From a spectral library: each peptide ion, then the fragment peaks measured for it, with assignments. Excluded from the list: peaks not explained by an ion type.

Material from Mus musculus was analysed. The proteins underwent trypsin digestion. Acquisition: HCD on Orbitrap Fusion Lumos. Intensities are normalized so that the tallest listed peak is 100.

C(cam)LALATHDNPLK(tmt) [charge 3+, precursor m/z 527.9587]
246.1271 = 100 <a2>
586.4129 = 81 <y3>
376.2760 = 50 <y1>
815.4824 = 37 <y5>
700.4554 = 36 <y4>
133.0430 = 17 <a1>
345.1594 = 17 <b3>
489.3602 = 17 <y2>
230.1702 = 16 <whole tag>
274.1221 = 16 <b2>
253.0932 = 15 <internal HD>
476.7746 = 11 <y6++>
185.1284 = 9 <internal LA>
952.5411 = 9 <y6>
239.1138 = 8 <internal TH>
157.1335 = 7 <internal LA-CO>
425.1780 = 7 <internal ATHD>
354.1411 = 6 <internal THD>
367.1364 = 6 <internal HDN>
654.8776 = 6 <y10++>
683.4290 = 5 <y4-NH3>
211.1190 = 5 <internal TH-CO>
256.1657 = 4 <internal ALA>
798.4562 = 4 <y5-NH3>
Estimated probability: 99%

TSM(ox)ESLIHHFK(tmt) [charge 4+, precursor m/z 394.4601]
523.3442 = 100 <y2>
376.2759 = 48 <y1>
660.4030 = 47 <y3>
330.7055 = 31 <y3++>
230.1702 = 18 <whole tag>
399.2348 = 13 <y4++>
275.1253 = 12 <internal HH>
171.0764 = 12 <b2-H2O>
251.1503 = 10 <internal IH>
120.0808 = 8 <Imm-F>
257.1398 = 7 <internal HF-CO>
797.4614 = 6 <y4>
285.1348 = 6 <internal HF>
161.0921 = 6 <a2>
247.1302 = 5 <internal HH-CO>
235.0747 = 5 <internal SM(ox)>
277.0854 = 4 <internal M(ox)E>
223.1554 = 4 <internal IH-CO>
364.1177 = 3 <internal SM(ox)E>
346.1070 = 3 <internal SM(ox)E-H2O>
189.0869 = 3 <b2>
364.2346 = 3 <internal LIH>
Estimated probability: 99%

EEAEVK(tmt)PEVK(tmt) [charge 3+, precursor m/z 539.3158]
701.4397 = 100 <y4>
230.1703 = 79 <whole tag>
475.3446 = 30 <y2>
376.2762 = 29 <y1>
201.0871 = 26 <internal EA>
529.8530 = 23 <y5++>
231.0976 = 20 <a2>
586.3766 = 17 <y3-H2O>
312.1194 = 17 <b3-H2O>
604.3872 = 16 <y3>
241.0820 = 15 <b2-H2O>
457.3341 = 14 <y2-H2O>
657.4137 = 13 <internal AEVK(tmt)>
259.0927 = 13 <b2>
579.3872 = 7 <y6++>
441.1620 = 7 <b4-H2O>
227.1028 = 7 <internal PE>
351.2238 = 6 <y4++>
679.4267 = 5 <y8++>
199.1079 = 5 <internal PE-CO>
173.0921 = 4 <internal EA-CO>
330.1298 = 4 <b3>
Estimated probability: 99%